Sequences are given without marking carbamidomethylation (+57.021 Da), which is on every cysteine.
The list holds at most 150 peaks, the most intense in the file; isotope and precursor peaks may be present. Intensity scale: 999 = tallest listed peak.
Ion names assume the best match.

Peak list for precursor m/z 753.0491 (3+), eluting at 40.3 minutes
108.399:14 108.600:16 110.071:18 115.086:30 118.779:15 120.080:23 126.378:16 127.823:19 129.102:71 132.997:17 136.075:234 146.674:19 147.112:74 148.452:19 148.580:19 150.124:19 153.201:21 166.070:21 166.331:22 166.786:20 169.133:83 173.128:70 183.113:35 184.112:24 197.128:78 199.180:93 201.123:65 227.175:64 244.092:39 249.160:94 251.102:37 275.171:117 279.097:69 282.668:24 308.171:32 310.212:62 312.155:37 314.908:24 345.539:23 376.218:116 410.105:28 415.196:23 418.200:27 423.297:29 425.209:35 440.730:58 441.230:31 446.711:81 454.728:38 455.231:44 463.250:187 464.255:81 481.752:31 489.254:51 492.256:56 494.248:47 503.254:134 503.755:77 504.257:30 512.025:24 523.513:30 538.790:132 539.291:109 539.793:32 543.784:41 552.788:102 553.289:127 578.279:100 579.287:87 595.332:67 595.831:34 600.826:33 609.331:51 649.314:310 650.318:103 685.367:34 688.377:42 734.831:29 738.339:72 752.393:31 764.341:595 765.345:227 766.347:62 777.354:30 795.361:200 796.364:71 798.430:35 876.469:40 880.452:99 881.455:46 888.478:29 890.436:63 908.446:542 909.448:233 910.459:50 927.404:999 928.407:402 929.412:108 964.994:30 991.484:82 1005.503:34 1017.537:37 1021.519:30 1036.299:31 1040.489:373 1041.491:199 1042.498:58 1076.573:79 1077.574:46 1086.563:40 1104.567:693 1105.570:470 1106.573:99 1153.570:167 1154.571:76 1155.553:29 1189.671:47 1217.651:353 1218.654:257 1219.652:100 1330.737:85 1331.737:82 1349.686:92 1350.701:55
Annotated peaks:
147.112  y1 +K
275.171  y3 +GA
376.218  y4 +T
463.250  y5 +S
578.279  y6 +D
649.314  y7 +A
764.341  y8 +D
927.404  y9 +Y
1040.489  y10 +L
1153.570  y11 +I
1349.686  y13 +PV
201.123  b2 +LS
738.339  b7
795.361  b8 +G
908.446  b9 +L
454.728  b9^2
1005.503  b10 +P
503.254  b10^2
1104.567  b11 +V
552.788  b11^2
1217.651  b12 +I
609.331  b12^2
1330.737  b13 +L
129.102  y1-H2O
183.113  b2-H2O
312.155  b3-H2O
777.354  b8-H2O
890.436  b9-H2O
494.248  b10-H2O^2
1086.563  b11-H2O
543.784  b11-H2O^2
173.128  a2
880.452  a9
1076.573  a11
169.133  int(PV-CO)
197.128  int(PV)
199.180  int(IL-CO)
227.175  int(IL)
251.102  int(YD-CO)
279.097  int(YD)
308.171  int(HGL)
310.212  int(LPV)
423.297  int(LPVI)
492.256  int(PSHGL)
110.071  Imm-H
136.075  Imm-Y
455.231  b9^2 13C
464.255  y5 13C
503.755  b10^2 13C
504.257  b10^2 13C2
553.289  b11^2 13C
650.318  y7 13C
765.345  y8 13C
766.347  y8 13C2
796.364  b8 13C
881.455  a9 13C
909.448  b9 13C
910.459  b9 13C2
928.407  y9 13C
929.412  y9 13C2
1041.491  y10 13C
1042.498  y10 13C2
1077.574  a11 13C
1105.570  b11 13C
1106.573  b11 13C2
1154.571  y11 13C
1218.654  b12 13C
1219.652  b12 13C2
1331.737  b13 13C
1350.701  y13 13C
Top hit: LSESPSHGLPVILYDADSTGAK
Probability correct: 0.99
Calculated mass: 2256.1274 Da | Precursor error: -0.9 ppm | Intensity explained: 84% | Residues whose order the peaks leave open: L1-S2, E3-H7, G20-A21

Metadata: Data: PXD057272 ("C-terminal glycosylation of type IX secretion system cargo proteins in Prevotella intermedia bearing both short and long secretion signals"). The sample was obtained from Prevotella intermedia ATCC 25611 = DSM 20706. The peptides result from digestion with trypsin. The instrument was Orbitrap Fusion Lumos.